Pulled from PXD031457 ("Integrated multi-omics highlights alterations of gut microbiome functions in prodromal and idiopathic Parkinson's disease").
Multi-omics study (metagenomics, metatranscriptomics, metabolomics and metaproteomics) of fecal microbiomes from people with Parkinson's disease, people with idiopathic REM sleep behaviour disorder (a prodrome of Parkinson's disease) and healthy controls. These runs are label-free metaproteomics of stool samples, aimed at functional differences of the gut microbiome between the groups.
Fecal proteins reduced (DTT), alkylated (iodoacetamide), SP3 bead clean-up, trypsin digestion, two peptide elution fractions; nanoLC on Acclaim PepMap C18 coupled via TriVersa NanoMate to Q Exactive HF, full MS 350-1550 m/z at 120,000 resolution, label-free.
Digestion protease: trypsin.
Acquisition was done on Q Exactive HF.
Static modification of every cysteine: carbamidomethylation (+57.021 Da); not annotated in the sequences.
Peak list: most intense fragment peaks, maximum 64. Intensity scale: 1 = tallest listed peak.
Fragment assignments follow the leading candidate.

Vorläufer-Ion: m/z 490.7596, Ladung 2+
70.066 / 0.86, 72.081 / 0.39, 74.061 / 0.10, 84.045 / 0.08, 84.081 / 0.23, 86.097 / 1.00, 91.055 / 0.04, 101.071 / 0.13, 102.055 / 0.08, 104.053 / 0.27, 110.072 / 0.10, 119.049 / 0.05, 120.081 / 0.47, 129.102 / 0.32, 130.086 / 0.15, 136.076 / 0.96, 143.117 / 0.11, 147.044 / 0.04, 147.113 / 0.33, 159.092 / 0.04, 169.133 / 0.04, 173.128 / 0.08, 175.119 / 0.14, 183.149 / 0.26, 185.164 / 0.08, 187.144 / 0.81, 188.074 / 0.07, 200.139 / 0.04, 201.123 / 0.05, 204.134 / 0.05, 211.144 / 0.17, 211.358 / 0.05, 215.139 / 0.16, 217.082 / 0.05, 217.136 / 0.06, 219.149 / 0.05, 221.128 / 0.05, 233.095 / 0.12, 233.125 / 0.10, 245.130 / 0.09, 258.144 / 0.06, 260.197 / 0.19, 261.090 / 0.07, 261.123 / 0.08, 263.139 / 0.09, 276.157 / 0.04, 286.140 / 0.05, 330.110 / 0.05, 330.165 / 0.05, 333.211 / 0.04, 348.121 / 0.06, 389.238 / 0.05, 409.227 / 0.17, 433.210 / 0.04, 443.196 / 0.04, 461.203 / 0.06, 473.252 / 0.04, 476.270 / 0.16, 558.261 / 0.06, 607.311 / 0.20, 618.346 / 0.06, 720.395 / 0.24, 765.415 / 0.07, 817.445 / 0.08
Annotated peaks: imm. P = 70.07, imm. E-H2O = 84.05, imm. K-NH3 = 84.08, imm. L/I = 86.10, imm. E = 102.06, imm. M = 104.05, y1-H2O = 129.10, y1-NH3 = 130.09, imm. Y = 136.08, y1 = 147.11, int. PL-CO = 183.15, int. PL = 211.14, int. SE = 217.08, int. LM-CO = 217.14, a2 = 233.13, int. LM = 245.13, y2 = 260.20, b2 = 261.12, int. MSE-H2O = 330.11, int. SEL = 330.17, int. MSE = 348.12, y3 = 389.24, y7++ = 409.23, int. LMSE = 461.20, y4 = 476.27, int. PLMSE = 558.26, y5 = 607.31, y6 = 720.40, y7 = 817.45
Candidates:
- YPLMSELK | near certain, 99%
Modified residues: none
Formula: C45H73N9O13S
Theoretical neutral mass: 979.5049 Da
Cleavages seen: 7 of 7
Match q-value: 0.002
Stretches of unproven order: none